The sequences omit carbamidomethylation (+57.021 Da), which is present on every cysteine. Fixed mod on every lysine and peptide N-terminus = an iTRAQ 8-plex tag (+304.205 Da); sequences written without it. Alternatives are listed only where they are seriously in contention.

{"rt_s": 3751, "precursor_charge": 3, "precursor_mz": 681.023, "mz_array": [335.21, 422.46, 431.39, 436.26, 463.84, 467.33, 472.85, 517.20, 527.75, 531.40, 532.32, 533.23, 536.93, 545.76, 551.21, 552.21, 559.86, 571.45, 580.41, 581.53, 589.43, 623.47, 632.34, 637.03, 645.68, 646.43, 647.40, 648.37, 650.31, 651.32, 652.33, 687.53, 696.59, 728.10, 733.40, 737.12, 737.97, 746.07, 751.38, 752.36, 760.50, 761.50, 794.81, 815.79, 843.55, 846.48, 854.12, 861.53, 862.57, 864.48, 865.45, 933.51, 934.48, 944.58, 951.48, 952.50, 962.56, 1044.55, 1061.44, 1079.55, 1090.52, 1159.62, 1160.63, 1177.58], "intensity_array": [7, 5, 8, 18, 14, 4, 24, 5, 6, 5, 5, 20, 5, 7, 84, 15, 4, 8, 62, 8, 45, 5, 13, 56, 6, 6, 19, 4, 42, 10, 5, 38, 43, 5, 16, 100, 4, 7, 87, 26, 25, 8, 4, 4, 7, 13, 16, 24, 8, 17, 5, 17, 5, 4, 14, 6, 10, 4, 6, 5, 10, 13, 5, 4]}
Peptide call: GGLDLTTQSLTVDTCR, almost certain
Chemical formula: C77[13C]7H145N24[15N]O31S
Calculated monoisotopic mass: 2040.0464 Da
Cleavages seen: 11 of 15
Neutral mass: 2040.047 Da
Order not fixed by the main ion series: G1-D4, C15-R16
Interpreted peaks:
mz,ion
335.21,y2
436.26,y3
551.21,y4
650.31,y5
751.38,y6
864.48,y7
951.48,y8
1079.55,y9
647.40,b4
760.50,b5
861.53,b6
431.39,b6++
962.56,b7
1090.52,b8
1177.58,b9
589.43,b9++
696.59,b11++
746.07,b12++
854.12,b14++
533.23,y4-H2O
733.40,y6-H2O
846.48,y7-H2O
933.51,y8-H2O
843.55,b6-H2O
944.58,b7-H2O
536.93,b8-H2O++
1159.62,b9-H2O
580.41,b9-H2O++
637.03,b10-H2O++
687.53,b11-H2O++
737.12,b12-H2O++
632.34,y5-H2O or y11-H2O++
552.21,y4 iso1
648.37,b4 iso1
651.32,y5 iso1
752.36,y6 iso1
761.50,b5 iso1
862.57,b6 iso1
865.45,y7 iso1
934.48,y8-H2O iso1
952.50,y8 iso1

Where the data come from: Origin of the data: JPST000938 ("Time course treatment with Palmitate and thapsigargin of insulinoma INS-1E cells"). Origin (species): Rattus rattus. The sample: material: INS-1E insulinoma cells; strain: INS-1E. The proteins underwent trypsin digestion. Recorded with CID fragmentation (instrument: LTQ Orbitrap Velos). Fragment m/z values are accurate only to about 0.5.